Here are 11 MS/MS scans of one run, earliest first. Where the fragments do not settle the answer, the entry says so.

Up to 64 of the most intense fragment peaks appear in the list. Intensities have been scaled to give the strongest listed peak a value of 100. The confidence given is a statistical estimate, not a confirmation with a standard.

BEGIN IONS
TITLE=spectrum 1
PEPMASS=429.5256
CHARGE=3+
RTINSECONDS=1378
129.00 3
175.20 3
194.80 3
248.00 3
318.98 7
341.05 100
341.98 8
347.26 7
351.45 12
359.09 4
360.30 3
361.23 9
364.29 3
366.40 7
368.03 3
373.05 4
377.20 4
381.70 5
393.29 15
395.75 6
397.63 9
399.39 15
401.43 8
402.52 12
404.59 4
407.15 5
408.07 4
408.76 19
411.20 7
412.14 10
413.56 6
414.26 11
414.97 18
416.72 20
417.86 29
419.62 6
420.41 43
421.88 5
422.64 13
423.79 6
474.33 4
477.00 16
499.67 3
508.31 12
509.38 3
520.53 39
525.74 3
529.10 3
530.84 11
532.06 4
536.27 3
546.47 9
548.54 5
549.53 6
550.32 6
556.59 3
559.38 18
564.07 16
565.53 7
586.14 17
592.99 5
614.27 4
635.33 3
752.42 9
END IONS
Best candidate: C[Carbamidomethyl]SSMQK[Carbamidomethyl]FGER (possible, 45%); else C[Carbamidomethyl]SSMQKFGE[Carbamidomethyl]R (unlikely, 25%); else C[Carbamidomethyl]SSM[Carbamidomethyl]QKFGER (unlikely, 5%)
Peaks accounted for for the first candidate:
175.20 y1
248.00 b2
361.23 y3
411.20 y6^2
477.00 y7^2
508.31 y4
509.38 y4 iso1
520.53 y8^2
564.07 y9^2

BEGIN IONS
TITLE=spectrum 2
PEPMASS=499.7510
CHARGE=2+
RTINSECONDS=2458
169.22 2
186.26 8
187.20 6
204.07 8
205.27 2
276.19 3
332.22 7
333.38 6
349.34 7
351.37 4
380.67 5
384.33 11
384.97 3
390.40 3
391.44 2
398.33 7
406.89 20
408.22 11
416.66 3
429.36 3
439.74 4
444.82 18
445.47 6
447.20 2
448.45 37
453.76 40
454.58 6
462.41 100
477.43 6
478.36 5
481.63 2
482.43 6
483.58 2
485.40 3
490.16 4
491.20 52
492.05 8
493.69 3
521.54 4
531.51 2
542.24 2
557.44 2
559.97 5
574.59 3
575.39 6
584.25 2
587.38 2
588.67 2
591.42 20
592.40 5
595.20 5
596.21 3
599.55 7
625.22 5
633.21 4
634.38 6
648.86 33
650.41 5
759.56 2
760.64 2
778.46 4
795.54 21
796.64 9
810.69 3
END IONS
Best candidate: [Carbamidomethyl]-YKELGFQG (possible, 60%); else YK[Carbamidomethyl]ELGFQG (unlikely, 15%)
Peaks accounted for for the first candidate:
186.26 y2-18
204.07 y2
332.22 b2-17
349.34 b2
351.37 y3
408.22 y4
462.41 b7^2
491.20 prec-18^2
591.42 b4
592.40 b4 iso1
650.41 y6
795.54 b6
796.64 b6 iso1

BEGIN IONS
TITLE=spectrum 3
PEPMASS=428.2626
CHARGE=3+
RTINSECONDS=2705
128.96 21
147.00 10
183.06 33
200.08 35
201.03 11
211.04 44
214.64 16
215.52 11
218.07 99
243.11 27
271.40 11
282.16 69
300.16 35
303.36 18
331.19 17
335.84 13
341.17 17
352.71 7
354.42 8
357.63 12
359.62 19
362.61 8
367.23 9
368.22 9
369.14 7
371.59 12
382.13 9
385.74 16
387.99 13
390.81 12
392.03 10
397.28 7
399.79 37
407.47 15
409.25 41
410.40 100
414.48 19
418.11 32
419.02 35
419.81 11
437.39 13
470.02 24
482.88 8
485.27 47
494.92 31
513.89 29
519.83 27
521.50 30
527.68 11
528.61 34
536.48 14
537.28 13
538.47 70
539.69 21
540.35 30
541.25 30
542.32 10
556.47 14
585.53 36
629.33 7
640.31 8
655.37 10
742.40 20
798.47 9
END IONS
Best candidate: unidentified

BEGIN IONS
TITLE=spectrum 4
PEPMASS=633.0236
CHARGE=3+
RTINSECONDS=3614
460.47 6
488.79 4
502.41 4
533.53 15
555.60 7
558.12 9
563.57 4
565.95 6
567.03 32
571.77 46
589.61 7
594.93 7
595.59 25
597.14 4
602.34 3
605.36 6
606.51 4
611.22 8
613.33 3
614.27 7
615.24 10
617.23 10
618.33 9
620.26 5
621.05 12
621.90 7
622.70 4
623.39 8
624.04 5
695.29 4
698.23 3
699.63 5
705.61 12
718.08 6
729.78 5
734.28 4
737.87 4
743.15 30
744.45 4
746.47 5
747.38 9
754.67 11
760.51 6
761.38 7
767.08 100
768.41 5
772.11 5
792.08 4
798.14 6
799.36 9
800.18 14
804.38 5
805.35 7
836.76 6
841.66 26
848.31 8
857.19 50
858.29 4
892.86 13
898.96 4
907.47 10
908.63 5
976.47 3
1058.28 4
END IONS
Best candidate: LAN[Deamidated]LSKHPKFEEILTR (likely, 80%)
Peaks accounted for:
502.41 y4
533.53 y13^3
567.03 y9^2
571.77 y14^3
595.59 y15^3
743.15 y12^2
747.38 b7-18
760.51 y6
799.36 y13^2
857.19 y14^2
892.86 y15^2
907.47 y7
908.63 y7 iso1

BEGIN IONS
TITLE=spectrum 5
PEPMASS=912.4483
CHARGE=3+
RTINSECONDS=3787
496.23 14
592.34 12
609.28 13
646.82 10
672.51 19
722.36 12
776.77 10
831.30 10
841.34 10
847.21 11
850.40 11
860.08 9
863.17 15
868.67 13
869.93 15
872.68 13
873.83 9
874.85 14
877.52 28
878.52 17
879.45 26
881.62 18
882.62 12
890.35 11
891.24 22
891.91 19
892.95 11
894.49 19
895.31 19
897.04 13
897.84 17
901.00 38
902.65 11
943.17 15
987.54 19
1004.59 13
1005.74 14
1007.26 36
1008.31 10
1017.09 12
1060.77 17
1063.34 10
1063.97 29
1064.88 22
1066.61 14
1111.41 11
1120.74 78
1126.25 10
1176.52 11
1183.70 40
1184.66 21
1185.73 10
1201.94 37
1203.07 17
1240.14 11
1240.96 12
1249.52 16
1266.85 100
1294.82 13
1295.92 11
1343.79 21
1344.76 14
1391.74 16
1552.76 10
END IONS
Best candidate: VREVFGSGTAC[Carbamidomethyl]Q[Deamidated]VC[Carbamidomethyl]PVHQILYEGK (likely, 80%)
Peaks accounted for:
496.23 y4
592.34 y5-17 or y10^2
609.28 y5
722.36 y6
776.77 b14^2
850.40 y7
874.85 b16^2
987.54 y8
1004.59 b10
1007.26 b18^2
1063.97 b19^2
1120.74 b20^2
1176.52 y21^2
1183.70 y10
1184.66 y10 iso1
1201.94 b21^2
1240.96 y22^2
1266.85 b22^2
1343.79 y11
1344.76 y11 iso1
1552.76 b14

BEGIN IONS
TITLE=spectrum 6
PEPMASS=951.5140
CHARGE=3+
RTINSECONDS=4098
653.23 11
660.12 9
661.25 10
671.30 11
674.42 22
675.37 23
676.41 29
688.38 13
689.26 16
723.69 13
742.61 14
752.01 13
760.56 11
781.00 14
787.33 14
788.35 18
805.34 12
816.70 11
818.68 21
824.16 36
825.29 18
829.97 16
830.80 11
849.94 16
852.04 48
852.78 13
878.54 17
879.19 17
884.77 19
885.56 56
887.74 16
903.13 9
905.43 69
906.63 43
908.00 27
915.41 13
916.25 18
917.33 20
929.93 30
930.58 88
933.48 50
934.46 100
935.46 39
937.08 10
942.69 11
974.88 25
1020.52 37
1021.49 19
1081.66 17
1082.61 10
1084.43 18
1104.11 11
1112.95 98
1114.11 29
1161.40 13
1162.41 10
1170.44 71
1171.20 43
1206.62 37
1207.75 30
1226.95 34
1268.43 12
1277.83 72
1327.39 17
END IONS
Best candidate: SLVTLDGGKLIHVQK[Carboxymethyl]WNGQETTLTR (unlikely, 25%); else SLVTLDGGK[Carboxymethyl]LIHVQKWNGQETTLTR (unlikely, 10%)
Peaks accounted for for the first candidate:
760.56 y12^2
852.04 y22^3
878.54 y14^2
905.43 y8
974.88 b17^2
1084.43 y18^2
1112.95 y19^2
1170.44 y20^2
1226.95 y21^2

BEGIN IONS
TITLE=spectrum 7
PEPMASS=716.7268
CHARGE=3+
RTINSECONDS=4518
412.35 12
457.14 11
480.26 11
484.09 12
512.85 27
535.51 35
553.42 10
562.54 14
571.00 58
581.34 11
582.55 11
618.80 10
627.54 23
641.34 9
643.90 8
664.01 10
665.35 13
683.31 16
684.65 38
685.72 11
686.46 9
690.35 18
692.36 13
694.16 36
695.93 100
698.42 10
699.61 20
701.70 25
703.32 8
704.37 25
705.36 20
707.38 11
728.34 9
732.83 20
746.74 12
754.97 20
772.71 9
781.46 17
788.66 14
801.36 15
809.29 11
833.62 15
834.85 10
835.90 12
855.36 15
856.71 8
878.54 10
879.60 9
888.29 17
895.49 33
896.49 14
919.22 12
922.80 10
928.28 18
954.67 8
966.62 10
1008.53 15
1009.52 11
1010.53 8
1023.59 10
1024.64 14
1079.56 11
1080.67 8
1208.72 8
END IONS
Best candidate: [Carbamidomethyl]-RAVEKLSVEALNSLTGEFK (possible, 45%); else RAVEK[Carbamidomethyl]LSVEALNSLTGEFK (unlikely, 15%); else RAVE[Carbamidomethyl]KLSVEALNSLTGEFK (unlikely, 10%)
Peaks accounted for for the first candidate:
480.26 y4
535.51 b9^2
571.00 b10^2
581.34 y5
627.54 b11^2
641.34 b5
684.65 b12^2
694.16 y6
781.46 y7
895.49 y8
896.49 y8 iso1
928.28 b17^2
1008.53 y9
1009.52 y9 iso1
1079.56 y10
1080.67 y10 iso1
1208.72 y11

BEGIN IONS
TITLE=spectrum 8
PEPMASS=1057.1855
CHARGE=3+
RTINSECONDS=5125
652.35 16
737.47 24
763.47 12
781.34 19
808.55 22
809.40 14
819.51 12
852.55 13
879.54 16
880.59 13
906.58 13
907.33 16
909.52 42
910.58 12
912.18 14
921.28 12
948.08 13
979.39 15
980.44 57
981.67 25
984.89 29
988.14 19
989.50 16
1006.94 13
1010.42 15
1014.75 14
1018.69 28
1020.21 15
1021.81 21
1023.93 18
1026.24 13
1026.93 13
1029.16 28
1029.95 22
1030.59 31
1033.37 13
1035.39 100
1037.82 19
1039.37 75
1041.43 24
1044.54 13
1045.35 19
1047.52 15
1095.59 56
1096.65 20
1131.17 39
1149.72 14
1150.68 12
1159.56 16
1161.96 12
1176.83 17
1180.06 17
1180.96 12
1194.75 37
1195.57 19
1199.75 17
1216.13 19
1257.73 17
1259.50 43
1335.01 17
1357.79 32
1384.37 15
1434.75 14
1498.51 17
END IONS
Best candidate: QGEEFEQKIGQ[Deamidated]PTLLLYVDAGAETM[Oxidation]TQR (possible, 55%); else QGEEFEQ[Deamidated]KIGQPTLLLYVDAGAETM[Oxidation]TQR (unlikely, 15%); else Q[Deamidated]GEEFEQKIGQPTLLLYVDAGAETM[Oxidation]TQR (unlikely, 10%)
Peaks accounted for for the first candidate:
652.35 y5
737.47 b13^2
763.47 y6-18
781.34 y6
852.55 y7
907.33 b16^2
909.52 y8
910.58 y8 iso1
948.08 y17^2
980.44 y9
1041.43 y19^2
1095.59 y10
1096.65 y10 iso1
1131.17 b20^2
1161.96 y21^2
1194.75 y11
1195.57 y11 iso1
1257.73 b11-18
1259.50 b23^2
1357.79 y12
1498.51 b27^2

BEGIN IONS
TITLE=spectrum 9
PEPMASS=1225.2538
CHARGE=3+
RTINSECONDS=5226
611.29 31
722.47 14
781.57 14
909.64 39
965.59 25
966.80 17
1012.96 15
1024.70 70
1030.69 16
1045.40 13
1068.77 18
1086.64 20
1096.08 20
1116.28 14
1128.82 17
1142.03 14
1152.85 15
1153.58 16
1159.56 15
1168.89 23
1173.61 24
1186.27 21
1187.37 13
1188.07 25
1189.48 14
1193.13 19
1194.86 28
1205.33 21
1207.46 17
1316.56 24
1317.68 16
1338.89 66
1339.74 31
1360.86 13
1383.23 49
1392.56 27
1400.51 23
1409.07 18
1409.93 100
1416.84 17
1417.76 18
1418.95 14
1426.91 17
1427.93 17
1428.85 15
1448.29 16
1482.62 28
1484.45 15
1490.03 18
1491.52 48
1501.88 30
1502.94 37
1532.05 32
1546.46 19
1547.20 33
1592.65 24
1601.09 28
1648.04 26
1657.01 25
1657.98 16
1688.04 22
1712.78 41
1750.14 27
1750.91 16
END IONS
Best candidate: IHEGKQYPC[Carbamidomethyl]TLVGTWNTWYGEQ[Deamidated]DQAVHLWR (possible, 60%); else IHEGKQYPC[Carbamidomethyl]TLVGTWN[Deamidated]TWYGEQDQAVHLWR (unlikely, 25%)
Protein's organism: Mus musculus
Peaks accounted for for the first candidate:
611.29 y4
781.57 y6
909.64 y7
1024.70 y8
1086.64 b18^2
1096.08 y17^2
1153.58 y9
1383.23 b23^2
1409.93 y23^2
1426.91 b12
1427.93 b12 iso1
1491.52 y24^2
1502.94 y12
1532.05 b26^2
1601.09 b27^2
1648.04 y27^2
1712.78 y28^2

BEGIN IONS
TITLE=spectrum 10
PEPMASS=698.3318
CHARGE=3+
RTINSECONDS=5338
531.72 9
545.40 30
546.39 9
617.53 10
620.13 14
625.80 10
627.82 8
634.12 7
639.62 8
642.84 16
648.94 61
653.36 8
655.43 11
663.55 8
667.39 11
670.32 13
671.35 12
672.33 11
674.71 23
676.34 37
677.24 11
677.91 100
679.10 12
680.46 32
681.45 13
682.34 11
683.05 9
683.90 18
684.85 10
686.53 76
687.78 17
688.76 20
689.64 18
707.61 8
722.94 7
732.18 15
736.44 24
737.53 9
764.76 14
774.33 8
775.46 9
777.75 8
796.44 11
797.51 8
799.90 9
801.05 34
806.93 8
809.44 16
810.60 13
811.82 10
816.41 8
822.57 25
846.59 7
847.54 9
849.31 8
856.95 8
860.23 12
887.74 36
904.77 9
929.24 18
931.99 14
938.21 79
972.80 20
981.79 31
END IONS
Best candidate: unidentified

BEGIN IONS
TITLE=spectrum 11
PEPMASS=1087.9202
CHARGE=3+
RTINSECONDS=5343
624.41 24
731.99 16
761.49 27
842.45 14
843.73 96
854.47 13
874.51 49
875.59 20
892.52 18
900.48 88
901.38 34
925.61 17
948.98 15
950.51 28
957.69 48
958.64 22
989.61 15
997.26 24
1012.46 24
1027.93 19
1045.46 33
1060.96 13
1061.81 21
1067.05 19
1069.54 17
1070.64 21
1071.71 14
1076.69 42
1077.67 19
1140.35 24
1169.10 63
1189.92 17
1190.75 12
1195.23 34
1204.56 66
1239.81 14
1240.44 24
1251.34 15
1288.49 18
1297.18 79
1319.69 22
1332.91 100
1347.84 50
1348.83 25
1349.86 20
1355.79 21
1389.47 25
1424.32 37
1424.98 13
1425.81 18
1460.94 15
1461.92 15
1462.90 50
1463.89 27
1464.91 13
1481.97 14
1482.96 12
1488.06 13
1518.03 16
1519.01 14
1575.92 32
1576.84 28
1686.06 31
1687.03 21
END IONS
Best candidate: unknown

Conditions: organism=Mus musculus. Protease for the digest: trypsin. MS instrument: LTQ Orbitrap Elite | fragmentation: CID. Fragments were measured at unit resolution, so match them within 0.5 m/z.